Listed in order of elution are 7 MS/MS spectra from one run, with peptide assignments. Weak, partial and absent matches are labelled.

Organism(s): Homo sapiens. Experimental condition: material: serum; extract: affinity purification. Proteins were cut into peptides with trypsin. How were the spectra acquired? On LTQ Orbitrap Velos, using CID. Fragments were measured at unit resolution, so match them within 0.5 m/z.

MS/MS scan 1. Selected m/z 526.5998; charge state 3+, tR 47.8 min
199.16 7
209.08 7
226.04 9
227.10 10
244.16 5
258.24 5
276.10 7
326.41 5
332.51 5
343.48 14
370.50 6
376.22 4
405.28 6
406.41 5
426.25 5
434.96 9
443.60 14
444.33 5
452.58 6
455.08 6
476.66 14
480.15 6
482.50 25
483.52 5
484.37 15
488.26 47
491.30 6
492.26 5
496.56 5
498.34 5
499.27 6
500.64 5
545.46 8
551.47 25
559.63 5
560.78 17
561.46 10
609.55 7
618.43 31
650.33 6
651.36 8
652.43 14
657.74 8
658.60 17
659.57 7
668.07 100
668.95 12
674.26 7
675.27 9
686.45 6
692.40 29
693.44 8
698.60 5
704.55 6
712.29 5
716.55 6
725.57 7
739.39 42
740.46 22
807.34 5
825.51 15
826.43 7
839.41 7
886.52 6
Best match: DKVN[Deamidated]SFFSTFKEK
Assignment confidence: firm
Precursor mass error: +0.2 ppm | From protein: Apolipoprotein A-IV (APOA4, P06727)
Peak assignments:
- 227.10: b2-NH3
- 244.16: b2
- 258.24: y2-H2O
- 343.48: b3
- 370.50: y6 2+
- 434.96: y7-H2O 2+ or b11 3+
- 488.26: y12 3+
- 545.46: b5
- 551.47: y4
- 560.78: y9 2+
- 618.43: y10 2+
- 652.43: y5
- 668.07: y11 2+
- 692.40: b6
- 693.44: b6 M+1
- 716.55: b12 2+
- 739.39: y6
- 740.46: y6 M+1
- 839.41: b7
- 886.52: y7

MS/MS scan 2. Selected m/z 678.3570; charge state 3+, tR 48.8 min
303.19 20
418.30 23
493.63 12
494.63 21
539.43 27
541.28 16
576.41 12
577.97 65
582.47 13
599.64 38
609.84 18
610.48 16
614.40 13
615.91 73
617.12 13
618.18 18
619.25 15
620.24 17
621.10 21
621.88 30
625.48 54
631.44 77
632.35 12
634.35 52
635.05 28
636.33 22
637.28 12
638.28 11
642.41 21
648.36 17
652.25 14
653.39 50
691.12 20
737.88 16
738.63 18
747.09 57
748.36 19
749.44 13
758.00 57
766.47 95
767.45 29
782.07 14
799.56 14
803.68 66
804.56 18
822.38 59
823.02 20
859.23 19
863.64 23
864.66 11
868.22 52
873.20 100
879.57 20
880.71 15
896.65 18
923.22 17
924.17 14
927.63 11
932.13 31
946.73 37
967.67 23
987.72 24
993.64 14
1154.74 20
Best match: VAQELEEKLNILNNN[Deamidated]YK
Assignment confidence: tentative
Next best: VAQELEEKLNILNN[Deamidated]NYK [tentative]; VAQELEEKLNILN[Deamidated]NNYK [speculative]
The site of the modification is ambiguous.
From protein: Apolipoprotein L1 (APOL1, O14791)
Peak assignments (first sequence):
- 539.43: y4
- 541.28: b5
- 577.97: b10 2+
- 618.18: y10 2+
- 625.48: b11-H2O 2+
- 634.35: b11 2+
- 636.33: y5-NH3
- 637.28: y5-NH3 M+1
- 653.39: y5
- 691.12: b12 2+
- 747.09: y12 2+
- 748.36: b13 2+ or y6-H2O
- 766.47: y6
- 767.45: y6 M+1
- 799.56: b7
- 803.68: y13 2+
- 868.22: y14 2+
- 879.57: y7
- 927.63: b8
- 932.13: y15 2+
- 967.67: y16 2+
- 993.64: y8
- 1154.74: b10

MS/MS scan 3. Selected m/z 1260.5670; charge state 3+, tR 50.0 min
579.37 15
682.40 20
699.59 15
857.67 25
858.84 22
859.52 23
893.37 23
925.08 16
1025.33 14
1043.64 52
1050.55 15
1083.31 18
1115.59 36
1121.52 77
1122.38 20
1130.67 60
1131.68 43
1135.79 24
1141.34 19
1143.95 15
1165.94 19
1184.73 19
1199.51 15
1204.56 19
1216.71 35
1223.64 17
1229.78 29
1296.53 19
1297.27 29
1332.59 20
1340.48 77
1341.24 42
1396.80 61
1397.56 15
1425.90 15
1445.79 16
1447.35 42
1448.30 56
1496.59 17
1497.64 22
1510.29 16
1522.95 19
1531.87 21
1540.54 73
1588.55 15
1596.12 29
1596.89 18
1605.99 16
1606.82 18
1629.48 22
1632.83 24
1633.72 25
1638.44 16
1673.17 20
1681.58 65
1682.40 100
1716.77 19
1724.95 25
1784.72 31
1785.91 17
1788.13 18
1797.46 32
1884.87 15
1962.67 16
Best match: SVSGSPGQSVTISC[Carbamidomethyl]TGTSSDVGGYN[Deamidated]YVSWYQQHPGK isolated at M+1
Assignment confidence: fair
Next best: SVSGSPGQSVTISC[Carbamidomethyl]TGTSSDVGGYNYVSWYQ[Deamidated]QHPGK isolated at M+1 [speculative]
Peak assignments (first sequence):
- 682.40: b8-H2O
- 857.67: y7
- 893.37: y15 2+
- 1043.64: y8
- 1121.52: y31 3+
- 1130.67: y9
- 1131.68: y9 M+1
- 1165.94: y21 2+
- 1216.71: y22 2+
- 1229.78: y10
- 1296.53: y23 2+
- 1340.48: y24 2+
- 1396.80: y25 2+
- 1447.35: y26 2+
- 1496.59: y27 2+
- 1540.54: y28 2+
- 1606.82: b17
- 1632.83: y30 2+
- 1681.58: y31 2+
- 1724.95: y32 2+
- 1784.72: y15
- 1785.91: y15 M+1
- 1788.13: y34-H2O 2+ or b34 2+

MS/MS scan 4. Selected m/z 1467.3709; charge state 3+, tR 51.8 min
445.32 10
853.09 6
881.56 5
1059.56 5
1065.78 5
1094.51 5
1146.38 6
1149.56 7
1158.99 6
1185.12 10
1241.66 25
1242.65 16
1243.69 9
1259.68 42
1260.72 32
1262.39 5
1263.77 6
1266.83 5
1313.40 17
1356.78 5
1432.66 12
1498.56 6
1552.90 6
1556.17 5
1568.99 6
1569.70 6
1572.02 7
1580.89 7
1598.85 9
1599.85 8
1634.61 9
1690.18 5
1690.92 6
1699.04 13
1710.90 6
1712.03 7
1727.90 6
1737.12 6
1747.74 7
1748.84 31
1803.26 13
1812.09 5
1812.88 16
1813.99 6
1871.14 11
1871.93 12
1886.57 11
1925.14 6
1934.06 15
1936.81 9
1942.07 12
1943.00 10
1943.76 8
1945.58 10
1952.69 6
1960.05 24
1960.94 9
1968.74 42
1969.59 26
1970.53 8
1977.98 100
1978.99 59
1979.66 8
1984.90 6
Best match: EKESQDKTLSLPELEQQQEQQQEQQQEQVQM[Oxidation]LAPLES isolated at M+2
Assignment confidence: fair
Peak assignments:
- 445.32: y4
- 1059.56: b9
- 1185.12: b20 2+
- 1241.66: b11-H2O
- 1242.65: b11-H2O M+1
- 1259.68: b11
- 1313.40: b22 2+
- 1356.78: b12
- 1432.66: b24-H2O 2+
- 1569.70: b26 2+
- 1580.89: b14-H2O
- 1598.85: b14
- 1599.85: b14 M+1
- 1634.61: b27 2+
- 1710.90: b15-NH3
- 1712.03: b15-NH3 M+1
- 1727.90: b15
- 1747.74: b29 2+
- 1803.26: b30-H2O 2+ or b30-NH3 2+
- 1812.09: b30 2+
- 1942.07: b32 2+
- 1968.74: b33-H2O 2+

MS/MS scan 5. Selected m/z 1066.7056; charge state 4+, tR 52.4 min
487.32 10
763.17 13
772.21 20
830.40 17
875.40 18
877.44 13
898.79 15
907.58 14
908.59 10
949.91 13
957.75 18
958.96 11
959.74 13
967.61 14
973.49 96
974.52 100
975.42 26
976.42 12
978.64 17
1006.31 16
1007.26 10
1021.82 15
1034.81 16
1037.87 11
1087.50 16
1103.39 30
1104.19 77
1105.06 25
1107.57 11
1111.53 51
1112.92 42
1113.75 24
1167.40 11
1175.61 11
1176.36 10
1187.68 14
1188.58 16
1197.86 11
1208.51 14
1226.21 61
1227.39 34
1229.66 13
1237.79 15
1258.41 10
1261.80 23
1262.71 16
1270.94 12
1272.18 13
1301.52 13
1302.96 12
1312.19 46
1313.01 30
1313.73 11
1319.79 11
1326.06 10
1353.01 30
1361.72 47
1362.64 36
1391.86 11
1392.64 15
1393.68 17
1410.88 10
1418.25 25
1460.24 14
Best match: KC[Carbamidomethyl]DPTEVELDNQIVTATQSNIC[Carbamidomethyl]DEDSATETC[Carbamidomethyl]YTYDR and a sodium ion in place of a proton (+21.982 Da), position not fixed by the fragments
Assignment confidence: tentative
Peak assignments:
- 772.21: b13 2+
- 830.40: b7
- 877.44: y6
- 907.58: b16 2+
- 1107.57: y8
- 1111.53: y18 2+
- 1175.61: y19 2+
- 1187.68: b10
- 1208.51: y9
- 1226.21: y20 2+
- 1261.80: y21 2+
- 1301.52: b11
- 1312.19: y22 2+
- 1361.72: y23 2+
- 1418.25: y24 2+

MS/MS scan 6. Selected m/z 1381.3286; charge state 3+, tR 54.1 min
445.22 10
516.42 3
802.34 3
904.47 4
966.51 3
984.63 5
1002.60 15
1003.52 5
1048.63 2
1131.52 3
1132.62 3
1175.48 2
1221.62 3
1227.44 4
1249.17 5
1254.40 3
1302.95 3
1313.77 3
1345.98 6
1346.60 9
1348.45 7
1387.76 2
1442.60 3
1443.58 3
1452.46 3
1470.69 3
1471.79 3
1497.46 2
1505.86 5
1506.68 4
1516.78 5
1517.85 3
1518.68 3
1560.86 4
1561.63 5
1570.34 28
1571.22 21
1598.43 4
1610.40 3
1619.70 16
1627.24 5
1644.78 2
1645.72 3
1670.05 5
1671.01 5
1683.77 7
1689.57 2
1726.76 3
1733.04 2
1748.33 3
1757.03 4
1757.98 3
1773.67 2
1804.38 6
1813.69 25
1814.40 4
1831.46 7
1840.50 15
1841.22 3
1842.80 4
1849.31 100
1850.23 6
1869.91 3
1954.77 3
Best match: ESQDKTLSLPELEQQQEQQQEQQQEQVQM[Oxidation]LAPLES isolated at M+1
Assignment confidence: speculative
Next best: ESQDKTLSLPELEQQQEQQQEQ[Deamidated]QQEQVQM[Oxidation]LAPLES [speculative]; ESQDKTLSLPELEQQQEQ[Deamidated]QQEQQQEQVQM[Oxidation]LAPLES [speculative]; ESQDKTLSLPELEQQQEQQ[Deamidated]QEQQQEQVQM[Oxidation]LAPLES [speculative]
A deamidated peptide is hard to tell from a heavier isotope of the unmodified one.
Peak assignments (first sequence):
- 445.22: y4
- 516.42: y5
- 802.34: b7
- 904.47: y8
- 1002.60: b9
- 1131.52: y10
- 1249.17: b21 2+
- 1470.69: b13
- 1471.79: b13 M+1
- 1505.86: b25 2+
- 1516.78: y13
- 1517.85: y13 M+1
- 1619.70: b27 2+
- 1644.78: y14
- 1645.72: y14 M+1
- 1726.76: b15
- 1813.69: b30 2+
- 1849.31: b31 2+

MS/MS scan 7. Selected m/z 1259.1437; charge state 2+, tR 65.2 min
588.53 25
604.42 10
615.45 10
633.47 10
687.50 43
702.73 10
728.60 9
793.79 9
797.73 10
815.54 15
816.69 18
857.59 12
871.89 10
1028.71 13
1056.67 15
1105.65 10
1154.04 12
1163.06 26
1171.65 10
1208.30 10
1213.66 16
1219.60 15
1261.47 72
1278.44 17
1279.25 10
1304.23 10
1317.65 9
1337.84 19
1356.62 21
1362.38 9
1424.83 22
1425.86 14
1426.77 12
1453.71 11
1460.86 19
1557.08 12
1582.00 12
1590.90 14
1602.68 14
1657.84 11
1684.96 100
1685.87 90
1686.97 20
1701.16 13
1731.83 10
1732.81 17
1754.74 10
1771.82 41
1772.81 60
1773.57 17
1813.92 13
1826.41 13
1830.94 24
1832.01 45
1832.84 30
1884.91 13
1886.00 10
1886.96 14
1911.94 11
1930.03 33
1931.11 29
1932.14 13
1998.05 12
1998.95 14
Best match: YTIAALLSPYSYS[Formyl]TTAVVTNPKE
Assignment confidence: speculative
Next best: YTIAALLSPYSYST[Formyl]TAVVTNPKE [speculative]; YTIAALLSPYSYSTT[Formyl]AVVTNPKE [speculative]
The site of the modification is ambiguous.
Peak assignments (first sequence):
- 588.53: y5
- 615.45: b6-H2O
- 633.47: b6
- 687.50: y6
- 728.60: b7-H2O
- 815.54: b8-H2O
- 857.59: y8
- 1337.84: y12
- 1424.83: y13
- 1425.86: y13 M+1
- 1684.96: y15
- 1685.87: y15 M+1
- 1731.83: b16
- 1771.82: y16
- 1830.94: b17
- 1884.91: y17
- 1886.00: y17 M+1
- 1930.03: b18
- 1931.11: b18 M+1
- 1998.05: y18
- 1998.95: y18 M+1